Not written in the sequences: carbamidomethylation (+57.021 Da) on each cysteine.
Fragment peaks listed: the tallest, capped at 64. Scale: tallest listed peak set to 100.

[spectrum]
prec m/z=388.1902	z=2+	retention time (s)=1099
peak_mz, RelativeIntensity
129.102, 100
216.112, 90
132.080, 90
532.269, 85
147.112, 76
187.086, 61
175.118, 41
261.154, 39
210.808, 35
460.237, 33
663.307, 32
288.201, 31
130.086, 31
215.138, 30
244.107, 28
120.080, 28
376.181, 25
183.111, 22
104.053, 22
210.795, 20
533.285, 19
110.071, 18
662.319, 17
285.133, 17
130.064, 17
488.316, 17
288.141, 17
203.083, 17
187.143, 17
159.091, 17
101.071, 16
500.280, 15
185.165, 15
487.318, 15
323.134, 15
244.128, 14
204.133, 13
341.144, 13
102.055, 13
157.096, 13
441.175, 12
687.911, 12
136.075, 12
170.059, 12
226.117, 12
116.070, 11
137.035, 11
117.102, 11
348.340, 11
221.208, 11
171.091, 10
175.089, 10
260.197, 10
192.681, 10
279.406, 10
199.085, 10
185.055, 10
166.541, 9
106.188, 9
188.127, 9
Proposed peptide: GWGVDNK, probability 85%
Elemental formula: C34H50N10O11
Calculated monoisotopic mass: 774.3661 Da
Precursor error: -0.3 ppm
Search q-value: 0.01
Fragment matches: y1-H2O = 129.102, y1-NH3 = 130.086, y1 = 147.112, W immonium = 159.091, a2 = 216.112, b2 = 244.107, y2-NH3 = 244.128, y2 = 261.154, y3 = 376.181, y5 = 532.269

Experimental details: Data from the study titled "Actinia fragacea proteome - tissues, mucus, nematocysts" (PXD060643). The sample material stems from Actinia fragacea. Recorded for this sample: extract: SDT buffer protein extract, trypsin digest. Proteins were proteolysed with trypsin. Recorded on Q Exactive HF.